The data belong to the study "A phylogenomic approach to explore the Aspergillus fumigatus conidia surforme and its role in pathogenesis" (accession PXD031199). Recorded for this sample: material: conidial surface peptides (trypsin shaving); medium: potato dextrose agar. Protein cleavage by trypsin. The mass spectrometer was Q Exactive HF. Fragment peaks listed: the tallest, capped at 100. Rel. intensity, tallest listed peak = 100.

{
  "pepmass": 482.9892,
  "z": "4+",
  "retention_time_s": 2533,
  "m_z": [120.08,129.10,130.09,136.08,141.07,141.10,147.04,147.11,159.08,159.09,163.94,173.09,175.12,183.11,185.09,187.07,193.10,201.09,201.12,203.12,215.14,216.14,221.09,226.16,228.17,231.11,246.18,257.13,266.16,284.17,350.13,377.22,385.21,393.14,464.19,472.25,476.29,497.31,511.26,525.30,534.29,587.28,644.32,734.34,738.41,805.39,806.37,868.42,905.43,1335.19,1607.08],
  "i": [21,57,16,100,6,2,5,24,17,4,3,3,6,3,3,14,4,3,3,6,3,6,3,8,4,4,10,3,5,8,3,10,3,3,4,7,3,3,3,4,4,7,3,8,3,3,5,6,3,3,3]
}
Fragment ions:
y1 147.11
y2 284.17
y3 385.21
y4 472.25
y5 587.28
y6 734.34
y7 805.39
b2 187.07
y1-H2O 129.10
y1-NH3 130.09
y2-H2O 266.16
a2 159.08
NAA internal 257.13
PKVAE internal 525.30
imm. F 120.08
Possible sequences:
  DAEPKVAEVNAAFDSTHK (0.90)
Modified residues: none
Molecular formula: C83H129N23O30
Share of listed intensity explained: 45%
Bond coverage: 8 of 17
Precursor neutral mass: 1927.928 Da
Stretches of unproven order: D1-A2, E3-A11
Likely co-fragmented peptide: YGEVKNDYVMVK/3 at m/z 482.24, with b2 221.09, y2 246.18, b3 350.13, y3 377.22, y4 476.29, b7 806.37, y7 868.42